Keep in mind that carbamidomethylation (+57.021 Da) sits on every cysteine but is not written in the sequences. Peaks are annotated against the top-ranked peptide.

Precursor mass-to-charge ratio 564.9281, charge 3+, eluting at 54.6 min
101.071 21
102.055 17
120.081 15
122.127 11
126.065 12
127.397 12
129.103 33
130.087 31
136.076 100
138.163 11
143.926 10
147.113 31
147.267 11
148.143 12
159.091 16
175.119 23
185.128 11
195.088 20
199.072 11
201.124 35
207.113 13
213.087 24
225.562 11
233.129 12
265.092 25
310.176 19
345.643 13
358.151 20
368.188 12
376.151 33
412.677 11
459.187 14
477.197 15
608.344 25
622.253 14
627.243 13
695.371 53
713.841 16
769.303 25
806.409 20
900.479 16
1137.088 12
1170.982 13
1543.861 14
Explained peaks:
147.113: y1 +K
310.176: y2 +Y
608.344: y5 +GLQ
695.371: y6 +S
376.151: b3 +YPD
769.303: b6 +YTE
129.103: y1-H2O
130.087: y1-NH3
806.409: y7-NH3
622.253: b5-H2O
233.129: a2
213.087: PD internal
477.197: PDYT internal
101.071: imm. Q
102.055: imm. E
136.076: imm. Y
Rank 1: YPDYTETQSGLQYK
ID confidence: 0.90
Alternatives: none in contention
Theoretical neutral mass: 1691.7679 Da | Precursor error: -3.2 ppm | Matched intensity: 53% | Cleavages seen: 6 of 13 | Precursor neutral mass: 1691.762 Da | Order not fixed by the main ion series: Y1-D3, Y4-E6, T7-Q8, G10-Q12

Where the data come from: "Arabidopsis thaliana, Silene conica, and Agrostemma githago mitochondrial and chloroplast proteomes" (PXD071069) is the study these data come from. The sample: organism: Arabidopsis thaliana; strain: Col-0; material: purified chloroplasts from rosette leaves; time: about 9 weeks after sowing; medium: potting mix, short day (10 h light); extract: PreOmics iST lysis, S-trap tryptic digest. Protease used: trypsin. Fragment spectra were generated by HCD and measured on Q Exactive HF.